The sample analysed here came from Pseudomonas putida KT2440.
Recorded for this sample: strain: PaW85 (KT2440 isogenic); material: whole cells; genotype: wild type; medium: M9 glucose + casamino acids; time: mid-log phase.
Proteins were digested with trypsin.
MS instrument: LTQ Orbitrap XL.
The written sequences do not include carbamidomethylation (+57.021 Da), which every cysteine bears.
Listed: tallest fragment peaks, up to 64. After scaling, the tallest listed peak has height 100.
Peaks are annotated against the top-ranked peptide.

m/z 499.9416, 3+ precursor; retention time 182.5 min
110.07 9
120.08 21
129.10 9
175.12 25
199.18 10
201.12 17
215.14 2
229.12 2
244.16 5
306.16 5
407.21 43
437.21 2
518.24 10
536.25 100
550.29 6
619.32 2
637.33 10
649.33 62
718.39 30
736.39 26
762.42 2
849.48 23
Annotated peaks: 175.12: y1 +R | 306.16: y2 +M | 407.21: y3 +T | 536.25: y4 +E | 649.33: y5 +I | 762.42: y6 +L | 437.21: b4 | 550.29: b5 +L | 637.33: b6 +S | 736.39: b7 +V | 849.48: b8 +L | 518.24: y4-18 | 619.32: b6-18 | 718.39: b7-18 | 201.12: int LS | 110.07: H immonium
ID: GELHLSVLIETMR
Estimated confidence: high
Also possible: none
PTMs: none | Monoisotopic mass: 1496.8021 Da | Error: +0.6 ppm | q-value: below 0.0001 | Protein match: Large ribosomal subunit assembly factor BipA (typA, Q88CY5)